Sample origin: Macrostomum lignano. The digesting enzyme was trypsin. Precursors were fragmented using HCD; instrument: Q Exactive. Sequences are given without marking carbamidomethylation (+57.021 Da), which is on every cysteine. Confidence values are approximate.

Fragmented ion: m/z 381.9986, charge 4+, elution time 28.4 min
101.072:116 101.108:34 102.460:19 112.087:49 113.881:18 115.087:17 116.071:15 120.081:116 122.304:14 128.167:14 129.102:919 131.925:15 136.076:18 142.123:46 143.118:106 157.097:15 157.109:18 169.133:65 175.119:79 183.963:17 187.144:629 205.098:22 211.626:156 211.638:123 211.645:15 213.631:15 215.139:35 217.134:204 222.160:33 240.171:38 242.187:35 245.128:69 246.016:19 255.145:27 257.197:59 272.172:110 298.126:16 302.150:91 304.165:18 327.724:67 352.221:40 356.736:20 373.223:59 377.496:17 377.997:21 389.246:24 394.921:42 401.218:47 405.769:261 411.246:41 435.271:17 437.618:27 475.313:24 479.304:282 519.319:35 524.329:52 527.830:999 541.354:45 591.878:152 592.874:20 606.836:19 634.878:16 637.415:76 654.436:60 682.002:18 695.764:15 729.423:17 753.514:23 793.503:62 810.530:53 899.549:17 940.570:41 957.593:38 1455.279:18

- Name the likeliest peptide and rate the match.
  1) TLKKPFGVLIRPR [99%]

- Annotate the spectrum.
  {"y9++": 527.830, "int. GV-CO": 129.102, "a2": 187.144, "y8++": 479.304, "y7++": 405.769, "int. PF-CO": 217.134, "y10++": 591.878, "immonium F": 120.081, "y2": 272.172, "int. PFG": 302.150, "y1": 175.119, "y5-NH3": 637.415, "int. PF": 245.128, "y5++": 327.724, "y7-NH3": 793.503, "y5": 654.436, "int. KK": 257.197, "int. KPF": 373.223, "y7": 810.530, "y4-NH3": 524.329, "immonium R-NH3": 112.087, "int. PFGV": 401.218, "y4": 541.354, "y10+++": 394.921, "y8-NH3": 940.570, "y3-NH3": 411.246, "y9+++": 352.221, "y8": 957.593, "b2": 215.139, "int. LK": 242.187, "y9-NH3++": 519.319, "immonium K": 101.108, "y11+++": 437.618, "y2-NH3": 255.145, "y12+++": 475.313, "y6": 753.514, "int. FG": 205.098, "y12++++": 356.736, "y1-H2O": 157.109, "int. FGV": 304.165, "p-H2O++++": 377.496, "int. GV": 157.097}